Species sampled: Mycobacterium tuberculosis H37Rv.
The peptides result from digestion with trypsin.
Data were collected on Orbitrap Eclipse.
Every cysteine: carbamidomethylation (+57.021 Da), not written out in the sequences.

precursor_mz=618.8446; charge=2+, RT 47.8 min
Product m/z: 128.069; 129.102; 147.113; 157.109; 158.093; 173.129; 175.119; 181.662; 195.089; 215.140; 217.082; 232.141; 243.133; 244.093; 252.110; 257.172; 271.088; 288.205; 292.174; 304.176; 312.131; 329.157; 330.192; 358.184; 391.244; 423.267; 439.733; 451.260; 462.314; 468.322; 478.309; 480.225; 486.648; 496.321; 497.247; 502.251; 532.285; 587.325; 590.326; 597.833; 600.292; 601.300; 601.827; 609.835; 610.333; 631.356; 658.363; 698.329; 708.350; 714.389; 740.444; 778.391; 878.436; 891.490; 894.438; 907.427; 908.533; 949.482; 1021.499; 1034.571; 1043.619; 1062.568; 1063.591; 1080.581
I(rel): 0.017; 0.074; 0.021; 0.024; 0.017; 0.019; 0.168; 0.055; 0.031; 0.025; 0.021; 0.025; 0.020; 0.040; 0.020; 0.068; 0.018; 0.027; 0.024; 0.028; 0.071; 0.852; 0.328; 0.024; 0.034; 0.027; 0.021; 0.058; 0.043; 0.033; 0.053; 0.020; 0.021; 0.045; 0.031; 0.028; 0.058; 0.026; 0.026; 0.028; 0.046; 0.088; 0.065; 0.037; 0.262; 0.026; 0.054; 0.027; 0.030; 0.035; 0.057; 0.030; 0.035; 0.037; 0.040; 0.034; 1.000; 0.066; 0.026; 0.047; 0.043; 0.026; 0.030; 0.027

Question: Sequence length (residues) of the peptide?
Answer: 13 amino acid residues.

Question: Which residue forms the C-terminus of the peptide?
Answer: Arginine, i.e. R.

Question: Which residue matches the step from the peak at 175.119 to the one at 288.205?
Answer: Gap 113.086: leucine or isoleucine (L/I), residue mass 113.084.

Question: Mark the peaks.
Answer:
157.109 → y1-H2O
158.093 → y1-NH3
175.119 → y1
288.205 → y2
312.131 → b3-NH3
329.157 → b3
439.733 → b10(2+)
480.225 → b5-NH3
497.247 → b5
532.285 → y12-NH3(2+)
609.835 → precursor-H2O(2+)
610.333 → precursor-NH3(2+)
708.350 → b8
740.444 → y8
908.533 → y10
949.482 → b11
1034.571 → a12
1062.568 → b12
1080.581 → y12

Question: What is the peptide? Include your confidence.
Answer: RGDPAPGGIGAIR (confident, 99%)

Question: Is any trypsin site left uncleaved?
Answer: Uncut after R1; total 1.

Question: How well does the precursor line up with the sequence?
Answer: The m/z should be 618.8440 in theory, so the error is +1.0 ppm.

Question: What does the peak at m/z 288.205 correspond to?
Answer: mz=288.205; ion=y2; description=the last 2 residues (IR), charge 1+